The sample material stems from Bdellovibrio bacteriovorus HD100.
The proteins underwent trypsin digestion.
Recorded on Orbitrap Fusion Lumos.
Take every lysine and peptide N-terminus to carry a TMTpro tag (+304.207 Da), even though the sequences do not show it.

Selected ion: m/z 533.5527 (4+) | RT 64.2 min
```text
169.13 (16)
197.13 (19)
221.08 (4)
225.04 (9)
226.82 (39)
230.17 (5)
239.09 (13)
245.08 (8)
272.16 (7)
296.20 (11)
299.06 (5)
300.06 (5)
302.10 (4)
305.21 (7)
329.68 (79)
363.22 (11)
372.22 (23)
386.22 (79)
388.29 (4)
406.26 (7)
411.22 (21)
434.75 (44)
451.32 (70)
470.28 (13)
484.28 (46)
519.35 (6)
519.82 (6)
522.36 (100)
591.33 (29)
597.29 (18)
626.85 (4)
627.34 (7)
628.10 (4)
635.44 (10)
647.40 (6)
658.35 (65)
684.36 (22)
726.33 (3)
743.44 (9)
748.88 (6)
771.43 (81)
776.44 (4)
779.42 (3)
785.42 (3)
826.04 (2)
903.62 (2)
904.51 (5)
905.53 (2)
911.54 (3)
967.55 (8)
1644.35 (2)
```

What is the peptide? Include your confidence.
{"THDIPVVDADEIAK": "99%"}

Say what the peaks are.
ion	m/z
y1	451.32
y2	522.36
y3	635.44
b1	406.26
b2++	272.16
b3	658.35
b3++	329.68
b4	771.43
b4++	386.22
b5++	434.75
b6	967.55
b6++	484.28
b8++	591.33
b9++	626.85
b10++	684.36
b11++	748.88
a4	743.44
int(PV-CO)	169.13
int(PV)	197.13
int(DE)	245.08
int(PVV)	296.20
int(DAD)	302.10
int(PVVD)	411.22
int(PVVDAD)	597.29
intact tag	305.21

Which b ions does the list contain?
b1, b2, b3, b4, b5, b6, b8, b9, b10 and b11.

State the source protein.
Dephospho-CoA kinase (coaE, Q6MIK8), residues 23 to 36.

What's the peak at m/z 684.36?
The identity of the m/z 684.36 peak is b10++: the first 10 residues (THDIPVVDAD), charge 2+.